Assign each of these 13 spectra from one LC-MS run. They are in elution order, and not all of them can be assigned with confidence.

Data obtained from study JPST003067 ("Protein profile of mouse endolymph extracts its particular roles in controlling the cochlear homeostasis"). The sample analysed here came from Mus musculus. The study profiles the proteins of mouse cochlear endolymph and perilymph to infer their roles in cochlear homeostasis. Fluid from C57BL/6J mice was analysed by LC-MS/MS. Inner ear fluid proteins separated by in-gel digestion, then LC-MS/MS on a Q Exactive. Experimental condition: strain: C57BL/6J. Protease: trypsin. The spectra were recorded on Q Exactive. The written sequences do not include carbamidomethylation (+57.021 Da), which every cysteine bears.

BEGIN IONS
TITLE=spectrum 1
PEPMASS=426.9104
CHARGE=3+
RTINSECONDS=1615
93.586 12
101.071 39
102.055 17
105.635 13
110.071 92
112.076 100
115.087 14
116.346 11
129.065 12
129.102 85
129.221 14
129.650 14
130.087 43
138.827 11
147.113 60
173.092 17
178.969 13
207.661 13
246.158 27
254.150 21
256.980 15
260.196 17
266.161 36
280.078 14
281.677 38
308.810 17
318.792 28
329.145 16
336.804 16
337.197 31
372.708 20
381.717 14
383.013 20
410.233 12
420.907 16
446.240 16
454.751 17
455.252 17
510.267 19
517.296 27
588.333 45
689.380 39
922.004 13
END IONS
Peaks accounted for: 147.113 y1, 260.196 y2, 517.296 y4, 588.333 y5, 689.380 y6, 266.161 b2, 381.717 b7++, 446.240 b8++, 510.267 b9++, 129.102 y1-H2O, 130.087 y1-NH3, 337.197 b6-H2O++, 372.708 b7-H2O++, 420.907 prec-H2O+++, 173.092 AT internal, 254.150 PK(fo) internal, 329.145 AEQ internal, 101.071 imm Q, 102.055 imm E, 110.071 imm H
Leading candidate: HKPK(fo)ATAEQLK [fairly high]
Source protein: Albumin (Alb, P07724)
Organism: Mus musculus

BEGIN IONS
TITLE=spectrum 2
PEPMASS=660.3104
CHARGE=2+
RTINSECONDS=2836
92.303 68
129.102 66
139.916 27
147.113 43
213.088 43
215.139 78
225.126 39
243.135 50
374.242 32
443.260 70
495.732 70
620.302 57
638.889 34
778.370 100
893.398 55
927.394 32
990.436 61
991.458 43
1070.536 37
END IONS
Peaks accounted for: 147.113 y1, 374.242 y3, 620.302 y5, 778.370 y7, 893.398 y8, 990.436 y9, 495.732 y9++, 243.135 b2, 129.102 y1-H2O, 225.126 b2-H2O, 215.139 a2, 213.088 PD internal
Leading candidate: ELSPDGTMN(deam)QVK [fairly high]
Source protein: Apolipoprotein D (Apod, P51910)
Organism: Mus musculus

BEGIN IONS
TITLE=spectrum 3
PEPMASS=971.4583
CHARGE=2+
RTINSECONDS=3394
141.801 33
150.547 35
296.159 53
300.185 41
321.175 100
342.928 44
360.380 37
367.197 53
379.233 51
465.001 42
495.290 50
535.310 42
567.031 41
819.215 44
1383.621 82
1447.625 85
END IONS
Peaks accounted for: 321.175 y3, 535.310 y5, 1447.625 y12, 296.159 b3, 367.197 b4, 495.290 b5, 1383.621 y12-CH4SO
Leading candidate: AE(-h2o)LAKYM(ox)CENQATISSK [low]

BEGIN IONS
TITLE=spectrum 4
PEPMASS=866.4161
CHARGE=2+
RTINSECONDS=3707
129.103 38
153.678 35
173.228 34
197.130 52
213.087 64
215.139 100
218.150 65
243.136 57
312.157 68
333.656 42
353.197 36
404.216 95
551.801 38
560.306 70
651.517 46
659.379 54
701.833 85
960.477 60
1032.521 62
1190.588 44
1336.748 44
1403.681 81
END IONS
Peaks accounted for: 218.150 y2, 404.216 y4, 560.306 y5, 659.379 y6, 1032.521 y9, 1190.588 y11, 701.833 y13++, 243.136 b2, 129.103 y1-H2O, 312.157 b3-H2O, 215.139 a2, 213.087 PD internal
Leading candidate: ELSPDGTMNQVK(fo)GEAK [fairly high]
Source protein: Apolipoprotein D (Apod, P51910)
Organism: Mus musculus

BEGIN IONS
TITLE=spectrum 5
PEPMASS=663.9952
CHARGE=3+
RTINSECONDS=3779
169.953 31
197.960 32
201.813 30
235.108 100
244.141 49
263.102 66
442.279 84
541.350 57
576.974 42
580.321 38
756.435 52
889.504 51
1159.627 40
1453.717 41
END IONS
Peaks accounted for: 244.141 y2, 442.279 y4, 541.350 y5, 889.504 y8, 1159.627 y11, 580.321 y11++, 263.102 b2, 235.108 a2
Leading candidate: DFASCHLAQAPNHVVVS(-h2o)R [low]

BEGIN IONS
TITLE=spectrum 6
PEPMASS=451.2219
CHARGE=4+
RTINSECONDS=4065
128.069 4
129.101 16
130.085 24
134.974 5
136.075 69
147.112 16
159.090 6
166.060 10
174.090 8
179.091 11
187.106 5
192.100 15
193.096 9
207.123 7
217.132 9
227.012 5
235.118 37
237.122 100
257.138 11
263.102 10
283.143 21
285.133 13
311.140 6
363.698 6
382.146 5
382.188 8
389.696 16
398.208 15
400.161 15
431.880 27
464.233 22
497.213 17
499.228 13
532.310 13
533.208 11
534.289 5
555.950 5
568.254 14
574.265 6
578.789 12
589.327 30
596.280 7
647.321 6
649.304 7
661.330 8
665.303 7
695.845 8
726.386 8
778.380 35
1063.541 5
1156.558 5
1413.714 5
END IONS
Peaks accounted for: 147.112 y1, 532.310 y5, 589.327 y6, 726.386 y7, 363.698 y7++, 398.208 y8++, 1156.558 y11, 578.789 y11++, 647.321 y12++, 431.880 y12+++, 695.845 y13++, 464.233 y13+++, 129.101 y1-H2O, 130.085 y1-NH3, 778.380 y8-NH3, 389.696 y8-NH3++, 237.122 a2, 207.123 PH-CO internal, 235.118 PH internal, 257.138 HF-CO internal, 263.102 FD internal, 283.143 YF-CO internal, 285.133 HF internal, 311.140 YF internal, 382.188 FPH internal, 400.161 HFD internal, 497.213 PHFD internal, 499.228 HFDV internal, 596.280 PHFDV internal, 665.303 PHFDVS(-h2o) internal, 136.075 imm Y
Leading candidate: TYFPHFDVS(-h2o)HGSAQVK [fairly high]

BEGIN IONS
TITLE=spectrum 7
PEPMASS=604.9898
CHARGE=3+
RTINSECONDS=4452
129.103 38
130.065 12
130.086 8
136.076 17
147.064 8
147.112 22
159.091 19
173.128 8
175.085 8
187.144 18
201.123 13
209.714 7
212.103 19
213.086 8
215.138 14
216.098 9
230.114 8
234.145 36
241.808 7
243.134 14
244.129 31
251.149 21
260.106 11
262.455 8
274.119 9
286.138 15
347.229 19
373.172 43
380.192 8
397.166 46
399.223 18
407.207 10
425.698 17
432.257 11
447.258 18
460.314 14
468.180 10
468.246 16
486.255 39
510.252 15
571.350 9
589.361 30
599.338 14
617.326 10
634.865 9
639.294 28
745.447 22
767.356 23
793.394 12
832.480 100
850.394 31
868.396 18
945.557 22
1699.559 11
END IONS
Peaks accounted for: 147.112 y1, 234.145 y2, 347.229 y3, 460.314 y4, 589.361 y5, 745.447 y6, 832.480 y7, 945.557 y8, 260.106 b2, 397.166 b3, 510.252 b4, 639.294 b5, 767.356 b6, 868.396 b7, 129.103 y1-H2O, 130.086 y1-NH3, 571.350 y5-H2O, 850.394 b7-H2O, 425.698 b7-H2O++, 173.128 LS-CO internal, 187.144 TL-CO internal, 201.123 LS internal, 212.103 QT-H2O internal, 215.138 TL internal, 230.114 QT internal, 243.134 LE internal, 244.129 SK(fo) internal, 251.149 HL internal, 286.138 K(fo)E internal, 373.172 SK(fo)E internal, 380.192 HLE internal, 399.223 K(fo)EL internal, 486.255 LSK(fo)E internal
Leading candidate: MQHLEQTLSK(fo)ELISK [fairly high]

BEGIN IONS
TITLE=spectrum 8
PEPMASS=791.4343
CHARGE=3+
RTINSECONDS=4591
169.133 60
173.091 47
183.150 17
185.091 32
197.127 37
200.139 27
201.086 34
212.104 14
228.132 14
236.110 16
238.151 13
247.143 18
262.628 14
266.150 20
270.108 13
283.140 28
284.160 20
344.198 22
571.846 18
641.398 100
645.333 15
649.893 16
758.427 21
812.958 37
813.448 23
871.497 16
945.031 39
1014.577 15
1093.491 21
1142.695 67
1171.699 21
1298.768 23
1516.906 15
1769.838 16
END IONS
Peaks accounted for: 641.398 y6, 1142.695 y10, 571.846 y10++, 1298.768 y11, 649.893 y11++, 871.497 y15++, 945.031 y16++, 201.086 b2, 812.958 y14-H2O++, 813.448 y14-NH3++, 270.108 b3-H2O, 173.091 a2, 169.133 PV-CO internal, 185.091 SP internal, 197.127 PV internal, 200.139 VQ-CO internal, 228.132 VQ internal, 247.143 VF internal, 266.150 SPV-H2O internal, 283.140 PGQ internal, 284.160 SPV internal, 344.198 PVF internal
Leading candidate: AESPVFVQTDK(fo)PIYKPGQIVK [low]

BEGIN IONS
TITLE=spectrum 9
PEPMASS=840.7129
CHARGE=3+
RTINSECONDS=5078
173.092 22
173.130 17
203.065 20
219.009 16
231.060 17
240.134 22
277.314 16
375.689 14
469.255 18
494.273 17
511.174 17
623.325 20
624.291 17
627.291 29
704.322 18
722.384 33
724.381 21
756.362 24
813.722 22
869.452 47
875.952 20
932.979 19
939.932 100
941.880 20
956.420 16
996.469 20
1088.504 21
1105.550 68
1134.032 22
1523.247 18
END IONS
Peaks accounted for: 624.291 y5, 939.932 y16++, 996.469 y17++, 1088.504 y19++, 231.060 b2, 511.174 b5-H2O, 203.065 a2, 724.381 PPFERP internal, 756.362 PFERPE internal
Leading candidate: DDNPSLPPFERPEAEAMCTS(-h2o)FK [very low]; or DDNPSLPPFERPEAEAMCT(-h2o)SFK [very low]
Localization is not certain.

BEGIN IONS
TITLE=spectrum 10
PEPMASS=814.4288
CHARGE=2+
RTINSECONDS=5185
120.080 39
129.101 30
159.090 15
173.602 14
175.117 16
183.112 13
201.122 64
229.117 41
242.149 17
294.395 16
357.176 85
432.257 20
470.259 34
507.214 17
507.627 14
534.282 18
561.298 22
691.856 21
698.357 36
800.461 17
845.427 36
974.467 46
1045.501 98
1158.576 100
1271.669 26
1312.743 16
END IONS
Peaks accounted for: 175.117 y1, 432.257 y3, 561.298 y4, 698.357 y5, 845.427 y6, 974.467 y7, 1045.501 y8, 1158.576 y9, 1271.669 y10, 229.117 b2, 357.176 b3, 470.259 b4, 534.282 b9++, 691.856 y11-NH3++, 201.122 a2, 242.149 LQ internal, 120.080 imm F
Leading candidate: DLQILAEFHEK(fo)TR [fairly high]

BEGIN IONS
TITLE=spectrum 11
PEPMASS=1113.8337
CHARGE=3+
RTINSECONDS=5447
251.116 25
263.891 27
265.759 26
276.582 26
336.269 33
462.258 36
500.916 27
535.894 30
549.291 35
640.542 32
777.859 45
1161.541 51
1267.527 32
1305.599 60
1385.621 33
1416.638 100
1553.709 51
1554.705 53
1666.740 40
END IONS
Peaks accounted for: 462.258 y4, 549.291 y5, 1553.709 y13, 1305.599 y23++, 1385.621 y24++, 1554.705 y13 iso1
Leading candidate: SLGPNTCSSN(deam)GSSLYFIHGPNLYCYSSIDK [very low]; or SLGPNTCSSNGSSLYFIHGPN(deam)LYCYSSIDK [very low]
Localization is not certain.

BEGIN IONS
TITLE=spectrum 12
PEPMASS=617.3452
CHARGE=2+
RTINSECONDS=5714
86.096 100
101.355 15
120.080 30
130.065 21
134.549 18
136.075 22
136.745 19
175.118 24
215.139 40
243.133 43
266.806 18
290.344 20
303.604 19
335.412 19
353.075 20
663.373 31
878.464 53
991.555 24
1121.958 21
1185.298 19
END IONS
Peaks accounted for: 175.118 y1, 663.373 y5, 878.464 y7, 991.555 y8, 243.133 b2, 215.139 a2, 86.096 imm L/I, 120.080 imm F
Leading candidate: ELISQFLLN(deam)R [medium]

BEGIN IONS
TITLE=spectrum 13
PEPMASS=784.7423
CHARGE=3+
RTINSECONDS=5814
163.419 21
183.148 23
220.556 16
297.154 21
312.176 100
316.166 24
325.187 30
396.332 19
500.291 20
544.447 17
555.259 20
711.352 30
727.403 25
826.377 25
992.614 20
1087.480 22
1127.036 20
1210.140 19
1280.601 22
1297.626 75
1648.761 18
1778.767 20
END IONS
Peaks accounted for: 312.176 y2, 555.259 y5, 711.352 y6, 826.377 y7, 1087.480 y9, 1297.626 y11, 316.166 b3, 500.291 b5, 727.403 b7, 1280.601 y11-NH3, 325.187 PLN internal
Leading candidate: APFALQVNTLPLNFDK(fo)AGDHR [low]